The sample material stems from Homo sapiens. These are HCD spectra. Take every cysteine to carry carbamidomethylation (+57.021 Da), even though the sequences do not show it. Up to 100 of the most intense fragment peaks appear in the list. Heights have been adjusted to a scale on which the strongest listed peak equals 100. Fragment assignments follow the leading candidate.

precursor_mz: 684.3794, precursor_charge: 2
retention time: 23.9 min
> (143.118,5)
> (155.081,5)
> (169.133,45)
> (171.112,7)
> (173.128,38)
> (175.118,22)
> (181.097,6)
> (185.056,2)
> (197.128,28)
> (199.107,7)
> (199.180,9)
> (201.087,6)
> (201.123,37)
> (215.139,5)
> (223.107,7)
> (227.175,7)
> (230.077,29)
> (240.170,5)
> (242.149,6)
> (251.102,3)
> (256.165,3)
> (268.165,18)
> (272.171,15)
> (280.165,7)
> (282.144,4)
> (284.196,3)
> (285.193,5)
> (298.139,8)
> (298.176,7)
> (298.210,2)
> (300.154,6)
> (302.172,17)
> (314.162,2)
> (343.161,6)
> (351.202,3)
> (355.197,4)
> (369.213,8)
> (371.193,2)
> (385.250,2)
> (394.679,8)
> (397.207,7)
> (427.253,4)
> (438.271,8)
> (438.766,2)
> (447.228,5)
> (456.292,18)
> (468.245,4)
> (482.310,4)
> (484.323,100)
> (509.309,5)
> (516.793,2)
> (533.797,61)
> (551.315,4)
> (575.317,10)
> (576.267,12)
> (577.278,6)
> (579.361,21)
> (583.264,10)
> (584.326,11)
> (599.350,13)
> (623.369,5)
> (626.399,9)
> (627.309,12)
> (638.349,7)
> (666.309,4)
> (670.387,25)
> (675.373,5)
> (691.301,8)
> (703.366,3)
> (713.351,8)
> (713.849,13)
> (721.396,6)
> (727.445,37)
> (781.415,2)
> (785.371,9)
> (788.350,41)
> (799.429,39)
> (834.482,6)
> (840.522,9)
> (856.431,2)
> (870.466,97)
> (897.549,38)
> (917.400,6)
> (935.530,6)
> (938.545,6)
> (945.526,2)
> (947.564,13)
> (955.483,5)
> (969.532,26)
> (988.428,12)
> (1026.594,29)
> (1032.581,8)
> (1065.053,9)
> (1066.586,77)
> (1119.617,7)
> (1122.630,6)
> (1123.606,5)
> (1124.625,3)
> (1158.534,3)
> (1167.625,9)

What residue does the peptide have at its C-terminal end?
R, arginine.

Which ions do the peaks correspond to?
143.118 -> internal VA-CO; 169.133 -> internal PV-CO; 171.112 -> internal VA; 173.128 -> a2; 175.118 -> y1; 181.097 -> internal TP-H2O; 197.128 -> internal PV; 199.107 -> internal TP; 201.087 -> internal AQ(deam); 201.123 -> b2; 215.139 -> internal LT; 268.165 -> internal PVA; 280.165 -> internal TPV-H2O; 298.176 -> internal TPV; 300.154 -> internal VAQ(deam); 302.172 -> b3; 369.213 -> internal TPVA; 371.193 -> internal VAQ(deam)A; 397.207 -> internal PVAQ(deam); 468.245 -> internal PVAQ(deam)A; 484.323 -> y4; 533.797 -> y10^2; 551.315 -> b6-H2O; 575.317 -> y11-H2O^2; 584.326 -> y11^2; 599.350 -> y5; 670.387 -> y6; 675.373 -> precursor-H2O^2; 781.415 -> y7-H2O; 799.429 -> y7; 870.466 -> y8; 969.532 -> y9; 1066.586 -> y10; 1167.625 -> y11

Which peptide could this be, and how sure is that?
SLTPVAQ(deam)ADPLVR
How sure: 99%

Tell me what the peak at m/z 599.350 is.
m/z 599.350 = y5; the last 5 residues (DPLVR), charge 1+.